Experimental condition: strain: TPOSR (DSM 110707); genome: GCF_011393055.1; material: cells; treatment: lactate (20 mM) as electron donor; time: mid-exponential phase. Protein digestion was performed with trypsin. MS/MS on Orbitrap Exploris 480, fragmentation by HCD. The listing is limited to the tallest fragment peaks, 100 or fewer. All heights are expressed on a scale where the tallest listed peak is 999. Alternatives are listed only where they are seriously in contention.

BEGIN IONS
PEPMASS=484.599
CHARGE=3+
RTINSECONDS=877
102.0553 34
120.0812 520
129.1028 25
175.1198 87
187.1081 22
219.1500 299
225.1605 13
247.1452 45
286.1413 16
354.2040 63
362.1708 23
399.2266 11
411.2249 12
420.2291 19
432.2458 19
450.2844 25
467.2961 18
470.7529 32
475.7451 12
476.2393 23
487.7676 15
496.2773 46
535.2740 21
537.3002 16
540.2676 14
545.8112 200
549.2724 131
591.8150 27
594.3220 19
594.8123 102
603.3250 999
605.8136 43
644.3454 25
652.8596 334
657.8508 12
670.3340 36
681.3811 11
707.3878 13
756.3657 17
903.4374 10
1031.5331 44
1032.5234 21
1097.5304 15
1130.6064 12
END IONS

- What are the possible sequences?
  #1 FVDVQRQEFKR, almost certain, 99%

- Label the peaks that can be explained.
  - 102.0553: imm(E)
- 120.0812: imm(F)
- 175.1198: y1
- 219.1500: a2
- 247.1452: b2
- 362.1708: b3
- 432.2458: y6^2
- 450.2844: y3
- 487.7676: y7-NH3^2
- 496.2773: y7^2
- 537.3002: y8-NH3^2
- 545.8112: y8^2
- 594.3220: y9-H2O^2
- 594.8123: y9-NH3^2
- 603.3250: y9^2
- 644.3454: y10-NH3^2
- 652.8596: y10^2
- 707.3878: y5

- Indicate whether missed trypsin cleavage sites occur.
  Yes, 2; the enzyme did not cut after R6 and K10.

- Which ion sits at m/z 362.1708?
  m/z 362.1708: b3, the first 3 residues (FVD), charge 1+.

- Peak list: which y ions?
  y1, y3, y5, y6, y7, y8, y9 and y10.